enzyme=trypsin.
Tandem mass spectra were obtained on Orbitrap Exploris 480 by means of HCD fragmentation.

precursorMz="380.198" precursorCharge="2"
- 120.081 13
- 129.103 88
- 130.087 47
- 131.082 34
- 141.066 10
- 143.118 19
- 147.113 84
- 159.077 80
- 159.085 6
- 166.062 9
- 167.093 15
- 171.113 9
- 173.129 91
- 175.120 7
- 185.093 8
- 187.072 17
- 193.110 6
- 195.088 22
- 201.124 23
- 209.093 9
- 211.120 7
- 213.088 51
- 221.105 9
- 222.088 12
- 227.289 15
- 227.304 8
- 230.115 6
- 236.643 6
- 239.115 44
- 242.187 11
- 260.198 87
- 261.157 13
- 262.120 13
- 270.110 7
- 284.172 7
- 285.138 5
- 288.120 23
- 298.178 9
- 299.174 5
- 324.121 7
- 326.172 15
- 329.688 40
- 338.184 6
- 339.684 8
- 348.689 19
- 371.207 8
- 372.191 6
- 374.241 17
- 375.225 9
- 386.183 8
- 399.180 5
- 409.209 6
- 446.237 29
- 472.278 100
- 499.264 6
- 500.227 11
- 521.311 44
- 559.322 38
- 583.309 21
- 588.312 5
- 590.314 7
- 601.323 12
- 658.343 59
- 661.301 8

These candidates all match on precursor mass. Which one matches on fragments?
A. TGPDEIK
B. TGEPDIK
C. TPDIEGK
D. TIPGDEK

(B)
Totals of matched b and y ions: 5 for A, 9 for B, 2 for C and 2 for D.

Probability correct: 0.99
Peak labels: 147.113 y1 | 260.198 y2 | 375.225 y3 | 472.278 y4 | 236.643 y4++ | 601.323 y5 | 658.343 y6 | 159.077 b2 | 288.120 b3 | 129.103 y1-H2O | 130.087 y1-NH3 | 242.187 y2-H2O | 583.309 y5-H2O | 141.066 b2-H2O | 270.110 b3-H2O | 131.082 a2 | 185.093 int(PD-CO) | 187.072 int(GE) | 213.088 int(PD) | 326.172 int(PDI)